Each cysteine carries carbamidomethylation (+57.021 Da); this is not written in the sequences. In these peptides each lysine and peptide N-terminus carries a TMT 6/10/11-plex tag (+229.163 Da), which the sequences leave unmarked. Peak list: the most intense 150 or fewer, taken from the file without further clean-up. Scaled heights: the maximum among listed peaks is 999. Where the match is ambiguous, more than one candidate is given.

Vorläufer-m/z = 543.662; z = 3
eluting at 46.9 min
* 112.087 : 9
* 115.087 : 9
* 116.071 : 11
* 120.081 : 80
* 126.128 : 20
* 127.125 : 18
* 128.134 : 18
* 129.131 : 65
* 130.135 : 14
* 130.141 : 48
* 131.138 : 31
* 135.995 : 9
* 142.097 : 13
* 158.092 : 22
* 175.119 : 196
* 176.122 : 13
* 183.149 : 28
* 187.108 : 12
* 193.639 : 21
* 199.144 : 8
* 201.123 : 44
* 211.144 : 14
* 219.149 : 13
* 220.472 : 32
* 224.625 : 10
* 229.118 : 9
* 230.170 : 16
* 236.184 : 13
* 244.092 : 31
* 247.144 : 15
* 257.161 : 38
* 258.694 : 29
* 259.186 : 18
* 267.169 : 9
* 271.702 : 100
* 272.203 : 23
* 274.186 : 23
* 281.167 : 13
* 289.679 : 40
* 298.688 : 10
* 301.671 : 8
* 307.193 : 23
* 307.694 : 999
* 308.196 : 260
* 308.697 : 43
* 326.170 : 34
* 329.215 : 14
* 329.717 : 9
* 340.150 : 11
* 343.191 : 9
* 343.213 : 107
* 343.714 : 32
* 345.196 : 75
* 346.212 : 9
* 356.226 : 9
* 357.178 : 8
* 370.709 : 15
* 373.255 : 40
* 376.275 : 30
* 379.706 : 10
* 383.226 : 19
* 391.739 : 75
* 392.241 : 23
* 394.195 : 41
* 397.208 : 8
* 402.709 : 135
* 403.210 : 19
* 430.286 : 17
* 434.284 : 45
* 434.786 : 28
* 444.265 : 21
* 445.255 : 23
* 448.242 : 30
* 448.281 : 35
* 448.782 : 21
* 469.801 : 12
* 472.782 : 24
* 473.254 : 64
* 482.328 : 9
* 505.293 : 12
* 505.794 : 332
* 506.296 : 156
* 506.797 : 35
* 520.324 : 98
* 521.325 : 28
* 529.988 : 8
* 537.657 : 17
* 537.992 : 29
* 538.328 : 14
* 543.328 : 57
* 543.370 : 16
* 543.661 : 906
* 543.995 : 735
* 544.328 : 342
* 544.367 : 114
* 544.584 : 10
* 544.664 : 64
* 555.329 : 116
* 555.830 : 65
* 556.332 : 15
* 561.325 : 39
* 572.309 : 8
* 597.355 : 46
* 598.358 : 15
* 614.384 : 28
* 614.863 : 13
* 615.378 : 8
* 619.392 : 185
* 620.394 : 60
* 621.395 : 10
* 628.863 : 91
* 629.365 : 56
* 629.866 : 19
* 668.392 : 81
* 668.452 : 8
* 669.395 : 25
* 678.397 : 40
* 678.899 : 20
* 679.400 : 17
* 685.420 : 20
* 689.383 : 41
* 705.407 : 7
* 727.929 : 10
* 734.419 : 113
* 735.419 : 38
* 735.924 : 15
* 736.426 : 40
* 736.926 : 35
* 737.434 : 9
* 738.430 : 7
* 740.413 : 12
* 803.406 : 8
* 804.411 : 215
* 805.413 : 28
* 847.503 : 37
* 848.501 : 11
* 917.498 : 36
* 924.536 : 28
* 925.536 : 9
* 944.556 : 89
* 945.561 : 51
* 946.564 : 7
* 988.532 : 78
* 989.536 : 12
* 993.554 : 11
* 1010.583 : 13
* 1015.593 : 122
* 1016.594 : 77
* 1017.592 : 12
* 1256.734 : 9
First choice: RLDAPLDVFVVR, 99%
PTMs: only the fixed ones; Molecular formula: C72[13C]4H126N19[15N]O19; Calculated monoisotopic mass: 1627.9613 Da; Intensity explained: 78%; Bond coverage: 10 of 11; Precursor neutral mass: 1627.964 Da; Order not fixed by the main ion series: L2-D3
Peak labels:
- imm(R-NH3), 112.09
- imm(F), 120.08
- reporter, 126.13
- reporter, 127.13
- reporter, 128.13
- reporter, 129.13
- reporter, 130.14
- reporter, 130.14
- reporter, 131.14
- y1-NH3, 158.09
- y1, 175.12
- y1 isotope, 176.12
- int. PL-CO, 183.15
- b1++, 193.64
- int. VV, 199.14
- int. LD-CO, 201.12
- int. PL, 211.14
- int. VF-CO, 219.15
- int. LD, 229.12
- whole tag, 230.17
- int. VF, 247.14
- y2-NH3, 257.16
- y2, 274.19
- b3-H2O++, 298.69
- b3++, 307.69
- b3++ isotope, 308.20
- b3++ 2nd isotope, 308.70
- int. PLD, 326.17
- b4++, 343.21
- b4++ isotope, 343.71
- int. VFV, 346.21
- y3-NH3, 356.23
- y3, 373.26
- b5-NH3++, 383.23
- b5++, 391.74
- b5++ isotope, 392.24
- int. LDAP, 397.21
- b6++, 448.28
- b6++ isotope, 448.78
- y8++, 472.78
- b2-NH3, 482.33
- b7++, 505.79
- b7++ isotope, 506.30
- b7++ 2nd isotope, 506.80
- y4, 520.32
- y4 isotope, 521.33
- p-H2O+++, 537.66
- p-H2O+++ isotope, 537.99
- p-H2O+++ 2nd isotope, 538.33
- p+++, 543.66
- p+++ isotope, 544.00
- p+++ 2nd isotope, 544.33
- p+++ 3rd isotope, 544.66
- b8++, 555.33
- b8++ isotope, 555.83
- b8++ 2nd isotope, 556.33
- int. PLDVF, 572.31
- b3-NH3, 597.36
- b3-NH3 isotope, 598.36
- b3, 614.38
- y5, 619.39
- y5 isotope, 620.39
- y5 2nd isotope, 621.40
- b9++, 628.86
- b9++ isotope, 629.37
- b9++ 2nd isotope, 629.87
- b4-NH3, 668.39
- b4-NH3 isotope, 669.40
- b10++, 678.40
- b10++ isotope, 678.90
- b10++ 2nd isotope, 679.40
- b4, 685.42
- b11++, 727.93
- y6, 734.42
- y6 isotope, 735.42
- y7, 847.50
- y7 isotope, 848.50
- y8, 944.56
- y8 isotope, 945.56
- y8 2nd isotope, 946.56
- b7-NH3, 993.55
- b7, 1010.58
- y9, 1015.59
- y9 isotope, 1016.59
- y9 2nd isotope, 1017.59

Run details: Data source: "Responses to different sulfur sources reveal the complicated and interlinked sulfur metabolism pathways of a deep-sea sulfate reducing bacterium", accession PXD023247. organism=Oceanidesulfovibrio marinus. Conditions of this sample: run type: fraction series; strain: CS1; material: cells. Proteolytic enzyme: trypsin. These are HCD spectra acquired on Q Exactive Plus.